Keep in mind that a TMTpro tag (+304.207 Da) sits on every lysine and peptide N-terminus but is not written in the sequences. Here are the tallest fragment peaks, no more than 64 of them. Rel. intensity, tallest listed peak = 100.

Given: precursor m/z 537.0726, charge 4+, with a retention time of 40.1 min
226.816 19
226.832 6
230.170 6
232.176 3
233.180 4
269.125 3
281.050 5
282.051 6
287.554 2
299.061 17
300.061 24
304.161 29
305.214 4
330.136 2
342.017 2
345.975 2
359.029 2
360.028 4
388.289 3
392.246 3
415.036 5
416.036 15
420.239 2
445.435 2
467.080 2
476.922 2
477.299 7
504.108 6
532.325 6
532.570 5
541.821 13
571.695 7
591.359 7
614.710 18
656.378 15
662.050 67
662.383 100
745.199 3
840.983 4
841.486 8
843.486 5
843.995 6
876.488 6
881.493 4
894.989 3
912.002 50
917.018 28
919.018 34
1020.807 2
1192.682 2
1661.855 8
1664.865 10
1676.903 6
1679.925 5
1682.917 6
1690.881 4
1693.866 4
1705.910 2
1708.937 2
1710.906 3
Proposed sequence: SEKEVVKEER (firm, 99%)
PTMs: only the fixed ones | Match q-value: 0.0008 | Taxon: Bdellovibrio bacteriovorus | Precursor neutral mass: 2144.261 Da | Order taken from the database: E2-K3, V6-K7, E9-R10
Assignments:
| m/z | ion |
|---|---|
| 304.16 | y2 |
| 305.21 | whole tag |
| 392.25 | b1 |
| 477.30 | b3(2+) |
| 532.33 | y6(2+) |
| 532.57 | precursor-H2O(4+) |
| 541.82 | b4(2+) |
| 571.70 | b7(3+) |
| 591.36 | b5(2+) |
| 614.71 | b8(3+) |
| 1192.68 | y7 |

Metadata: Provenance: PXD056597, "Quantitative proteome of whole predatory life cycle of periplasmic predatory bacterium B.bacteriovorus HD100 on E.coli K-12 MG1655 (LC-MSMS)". Species of origin: Bdellovibrio bacteriovorus HD100. The sample: strain: HD100 and K-12 MG1655; material: cell pellet; genotype: wild type; medium: Ca/HEPES buffer. Digestion protease: trypsin. The instrument used was Orbitrap Fusion Lumos.